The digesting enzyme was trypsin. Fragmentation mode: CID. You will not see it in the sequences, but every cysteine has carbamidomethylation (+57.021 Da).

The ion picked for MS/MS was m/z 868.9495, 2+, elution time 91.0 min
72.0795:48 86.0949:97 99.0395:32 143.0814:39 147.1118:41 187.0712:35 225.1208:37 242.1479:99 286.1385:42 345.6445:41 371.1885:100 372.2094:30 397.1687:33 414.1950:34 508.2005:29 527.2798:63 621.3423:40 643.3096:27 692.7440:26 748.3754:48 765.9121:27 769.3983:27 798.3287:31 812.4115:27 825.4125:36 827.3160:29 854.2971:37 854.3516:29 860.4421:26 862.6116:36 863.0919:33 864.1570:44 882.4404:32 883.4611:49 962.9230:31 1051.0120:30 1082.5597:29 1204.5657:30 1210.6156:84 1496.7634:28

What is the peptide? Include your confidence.
IQEGVQSLGGFGEIFR
Certainty: very strong, 99%

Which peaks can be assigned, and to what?
m/z 72.0795: imm V
m/z 86.0949: imm L/I
m/z 187.0712: internal EG
m/z 225.1208: b2-17
m/z 242.1479: b2
m/z 286.1385: internal EGV
m/z 371.1885: b3
m/z 414.1950: internal QEGV
m/z 527.2798: b5
m/z 621.3423: y5
m/z 748.3754: y14^2
m/z 812.4115: y15^2
m/z 825.4125: y7
m/z 860.4421: precursor-17^2
m/z 882.4404: y8
m/z 1082.5597: y10
m/z 1210.6156: y11

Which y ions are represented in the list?
y5, y7, y8, y10, y11, y14 and y15.

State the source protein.
Propionyl-CoA carboxylase, carboxyltransferase subunit (pccB, I3R7F1), residues 135 to 150 (shared; other genes: 1).